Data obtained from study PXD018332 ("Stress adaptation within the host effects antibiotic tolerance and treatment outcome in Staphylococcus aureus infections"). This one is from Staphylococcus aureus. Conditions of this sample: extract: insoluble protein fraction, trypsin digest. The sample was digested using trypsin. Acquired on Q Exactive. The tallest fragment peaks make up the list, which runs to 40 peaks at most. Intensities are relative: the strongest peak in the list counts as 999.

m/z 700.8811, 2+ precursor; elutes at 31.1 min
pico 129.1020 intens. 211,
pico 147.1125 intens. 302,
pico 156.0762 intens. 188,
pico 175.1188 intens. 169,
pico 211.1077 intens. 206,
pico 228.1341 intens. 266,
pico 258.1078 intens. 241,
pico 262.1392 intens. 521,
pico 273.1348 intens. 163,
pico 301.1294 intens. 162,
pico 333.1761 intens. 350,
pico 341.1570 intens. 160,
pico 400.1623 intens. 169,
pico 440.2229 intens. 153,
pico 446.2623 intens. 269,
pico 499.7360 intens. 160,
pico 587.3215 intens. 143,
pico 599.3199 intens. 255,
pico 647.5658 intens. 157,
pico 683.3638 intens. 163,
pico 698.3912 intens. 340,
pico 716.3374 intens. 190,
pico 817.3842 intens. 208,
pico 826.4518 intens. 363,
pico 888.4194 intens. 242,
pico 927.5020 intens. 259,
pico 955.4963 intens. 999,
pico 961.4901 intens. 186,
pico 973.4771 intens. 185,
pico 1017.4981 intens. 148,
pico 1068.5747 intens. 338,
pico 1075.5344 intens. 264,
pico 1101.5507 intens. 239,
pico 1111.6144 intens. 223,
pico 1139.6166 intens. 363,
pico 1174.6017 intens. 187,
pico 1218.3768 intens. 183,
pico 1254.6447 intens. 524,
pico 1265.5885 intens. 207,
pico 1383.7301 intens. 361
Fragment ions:
- y1, 147.1125
- y2, 262.1392
- y3, 333.1761
- y4, 446.2623
- b6, 599.3199
- b7, 698.3912
- b8, 826.4518
- b9, 955.4963
- b10, 1068.5747
- b11, 1139.6166
- b12, 1254.6447
- y1-H2O, 129.1020
- a9, 927.5020
- a11, 1111.6144
- internal-IN, 228.1341
- internal-QE, 258.1078
Interpretation: RAGINSVQELADK (0.99)
Modified residues: none | Chemical formula: C58H101N19O21 | Theoretical neutral mass: 1399.7419 Da | Matched intensity: 56% | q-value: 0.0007 | From protein: DNA-directed RNA polymerase subunit alpha (rpoA, P66705) | Precursor neutral mass: 1399.748 Da